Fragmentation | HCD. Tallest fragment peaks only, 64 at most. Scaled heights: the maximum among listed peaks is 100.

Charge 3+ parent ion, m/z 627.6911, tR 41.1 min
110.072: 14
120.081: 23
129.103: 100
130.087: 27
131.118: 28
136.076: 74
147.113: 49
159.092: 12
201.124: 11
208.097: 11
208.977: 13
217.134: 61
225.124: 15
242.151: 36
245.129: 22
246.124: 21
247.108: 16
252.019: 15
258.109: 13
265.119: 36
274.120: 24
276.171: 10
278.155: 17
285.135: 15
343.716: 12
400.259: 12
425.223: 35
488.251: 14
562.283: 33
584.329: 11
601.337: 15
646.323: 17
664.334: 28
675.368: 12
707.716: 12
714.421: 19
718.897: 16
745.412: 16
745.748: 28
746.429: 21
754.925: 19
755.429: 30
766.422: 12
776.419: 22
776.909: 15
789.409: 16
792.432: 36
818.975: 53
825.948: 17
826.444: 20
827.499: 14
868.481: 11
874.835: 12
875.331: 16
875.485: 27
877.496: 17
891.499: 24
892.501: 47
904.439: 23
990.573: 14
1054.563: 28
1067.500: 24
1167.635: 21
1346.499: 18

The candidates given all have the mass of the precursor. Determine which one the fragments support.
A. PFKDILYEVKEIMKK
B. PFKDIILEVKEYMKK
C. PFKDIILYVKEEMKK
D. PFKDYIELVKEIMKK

Candidate C. A count of matched b and y ions gives 11 for A, 13 for B, 16 for C and 6 for D.

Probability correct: 99%
Fragment matches:
mz,ion
147.113,y(1)+ +K
664.334,y(5)+
792.432,y(6)+ +K
891.499,y(7)+ +V
1054.563,y(8)+ +Y
1167.635,y(9)+ +L
584.329,y(9)++
754.925,y(12)++ +DII
818.975,y(13)++ +K
892.501,y(14)++ +F
245.129,b(2)+ +PF
488.251,b(4)+ +KD
601.337,b(5)+ +I
714.421,b(6)+ +I
827.499,b(7)+ +L
990.573,b(8)+ +Y
129.103,y(1)-H2O+
130.087,y(1)-NH3+
646.323,y(5)-H2O+
217.134,a(2)+
276.171,internal FK
120.081,F immonium
136.076,Y immonium
755.429,y(12)++ isotope